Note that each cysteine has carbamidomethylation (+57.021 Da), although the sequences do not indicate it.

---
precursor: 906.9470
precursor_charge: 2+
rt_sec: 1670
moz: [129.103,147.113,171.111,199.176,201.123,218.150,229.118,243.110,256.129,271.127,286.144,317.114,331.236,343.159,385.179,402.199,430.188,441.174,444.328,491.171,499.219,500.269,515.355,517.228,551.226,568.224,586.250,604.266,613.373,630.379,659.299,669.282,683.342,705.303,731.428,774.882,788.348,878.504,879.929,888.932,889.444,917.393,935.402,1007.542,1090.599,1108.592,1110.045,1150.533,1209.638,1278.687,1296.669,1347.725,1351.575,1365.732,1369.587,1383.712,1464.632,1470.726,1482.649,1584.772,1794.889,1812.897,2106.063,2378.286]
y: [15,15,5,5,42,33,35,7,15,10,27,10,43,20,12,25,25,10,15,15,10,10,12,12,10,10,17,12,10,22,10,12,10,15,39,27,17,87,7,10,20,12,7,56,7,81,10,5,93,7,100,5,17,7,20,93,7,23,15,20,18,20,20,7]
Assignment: DIGGSSSTTEFTDAILAK (secure, 99%)
Modifications: none | Calculated monoisotopic mass: 1811.8789 Da | Precursor error: +0.3 ppm | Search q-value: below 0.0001 | Measured neutral mass: 1811.879 Da | Residues the ladder does not order: D1-I2
Fragment annotation:
147.113 y1
218.150 y2
331.236 y3
515.355 y5
630.379 y6
731.428 y7
878.504 y8
1007.542 y9
1108.592 y10
1209.638 y11
1296.669 y12
1383.712 y13
1470.726 y14
1584.772 y16
229.118 b2
286.144 b3
343.159 b4
430.188 b5
517.228 b6
604.266 b7
705.303 b8
935.402 b10
1369.587 b14
1482.649 b15
129.103 y1-H2O
1090.599 y10-H2O
683.342 y13-H2O++
499.219 b6-H2O
586.250 b7-H2O
788.348 b9-H2O
917.393 b10-H2O
1351.575 b14-H2O
1464.632 b15-H2O
201.123 a2
402.199 a5
1812.897 p

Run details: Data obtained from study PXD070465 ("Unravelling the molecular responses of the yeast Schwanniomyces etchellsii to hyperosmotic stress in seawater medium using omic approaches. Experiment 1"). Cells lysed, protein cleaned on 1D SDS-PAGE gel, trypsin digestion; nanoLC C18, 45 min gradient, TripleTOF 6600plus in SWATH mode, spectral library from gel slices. The proteins had been digested by trypsin. Mass spectrometer: TripleTOF 6600+.